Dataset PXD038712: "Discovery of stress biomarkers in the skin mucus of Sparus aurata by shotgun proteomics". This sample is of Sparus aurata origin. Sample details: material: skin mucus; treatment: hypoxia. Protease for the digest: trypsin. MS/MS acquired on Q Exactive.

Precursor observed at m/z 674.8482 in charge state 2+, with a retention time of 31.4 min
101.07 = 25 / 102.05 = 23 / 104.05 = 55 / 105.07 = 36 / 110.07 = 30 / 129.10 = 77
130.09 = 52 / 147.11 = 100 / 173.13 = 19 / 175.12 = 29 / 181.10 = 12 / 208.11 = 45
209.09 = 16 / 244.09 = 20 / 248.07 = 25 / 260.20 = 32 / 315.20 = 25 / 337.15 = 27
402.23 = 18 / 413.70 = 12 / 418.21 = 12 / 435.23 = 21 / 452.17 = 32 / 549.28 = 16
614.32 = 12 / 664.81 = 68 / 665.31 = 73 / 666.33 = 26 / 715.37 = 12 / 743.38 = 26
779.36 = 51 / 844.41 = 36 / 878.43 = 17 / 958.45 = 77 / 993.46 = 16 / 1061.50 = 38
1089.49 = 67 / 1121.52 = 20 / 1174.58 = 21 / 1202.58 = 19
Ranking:
- RLTENTENMIK - firm, 99%
PTMs: none | Monoisotopic mass: 1347.6816 Da | Intensity explained: 51% | Protein: Tripartite motif containing 25 (LOC115588165, A0A671TF13) | Species: Sparus aurata | Residues the ladder does not order: R1-N5
Labelled peaks:
101.07 = 25 <unknown> / 102.05 = 23 <Imm-E> / 104.05 = 55 <Imm-M> / 105.07 = 36 <unknown> / 110.07 = 30 <unknown> / 129.10 = 77 <y1-18>
130.09 = 52 <y1-17> / 147.11 = 100 <y1> / 173.13 = 19 <unknown> / 175.12 = 29 <unknown> / 181.10 = 12 <unknown> / 208.11 = 45 <unknown>
209.09 = 16 <unknown> / 244.09 = 20 <internal-EN> / 248.07 = 25 <unknown> / 260.20 = 32 <y2> / 315.20 = 25 <unknown> / 337.15 = 27 <unknown>
402.23 = 18 <unknown> / 413.70 = 12 <b7-18^2> / 418.21 = 12 <unknown> / 435.23 = 21 <unknown> / 452.17 = 32 <unknown> / 549.28 = 16 <unknown>
614.32 = 12 <b5> / 664.81 = 68 <unknown> / 665.31 = 73 <unknown> / 666.33 = 26 <precursor-17^2> / 715.37 = 12 <b6> / 743.38 = 26 <unknown>
779.36 = 51 <unknown> / 844.41 = 36 <b7> / 878.43 = 17 <unknown> / 958.45 = 77 <b8> / 993.46 = 16 <unknown> / 1061.50 = 38 <a9>
1089.49 = 67 <b9> / 1121.52 = 20 <unknown> / 1174.58 = 21 <a10> / 1202.58 = 19 <b10>